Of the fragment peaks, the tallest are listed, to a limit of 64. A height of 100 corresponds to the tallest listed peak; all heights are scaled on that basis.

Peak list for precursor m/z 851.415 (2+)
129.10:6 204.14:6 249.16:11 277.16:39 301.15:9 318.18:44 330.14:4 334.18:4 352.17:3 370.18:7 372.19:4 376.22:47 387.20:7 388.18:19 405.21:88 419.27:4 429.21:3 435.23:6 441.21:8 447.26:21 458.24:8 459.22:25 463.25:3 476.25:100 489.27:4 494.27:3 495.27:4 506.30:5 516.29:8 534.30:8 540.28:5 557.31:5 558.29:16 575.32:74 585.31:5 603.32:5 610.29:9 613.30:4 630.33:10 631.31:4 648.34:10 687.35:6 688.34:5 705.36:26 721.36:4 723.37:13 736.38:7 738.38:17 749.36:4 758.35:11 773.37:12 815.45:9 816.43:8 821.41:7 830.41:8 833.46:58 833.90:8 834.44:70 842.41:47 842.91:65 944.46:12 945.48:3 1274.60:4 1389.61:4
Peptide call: RRDSGADVPEEEVSR
ID confidence: fairly confident
Explained intensity: 15% | Bond coverage: 5 of 14 | Protein match: Uncharacterized protein (DVU_0975, Q72DF4) | Species: Nitratidesulfovibrio vulgaris | Neutral mass: 1700.815 Da
Assigned peaks:
- y8, 944.46
- y12, 1274.60
- y13, 1389.61
- y14²⁺, 773.37
- b7, 758.35
- b8²⁺, 429.21
- precursor-H2O²⁺, 842.41
- precursor-NH3²⁺, 842.91

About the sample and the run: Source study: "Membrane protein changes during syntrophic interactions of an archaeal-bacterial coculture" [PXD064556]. The study's record names Nitratidesulfovibrio vulgaris str. Hildenborough and Methanococcus maripaludis S2. The sample: material: whole cells; medium: CCMA medium, anaerobic, 37 °C; time: stationary phase. The digestion used trypsin. Instrument and fragmentation method: Orbitrap Exploris 480, HCD.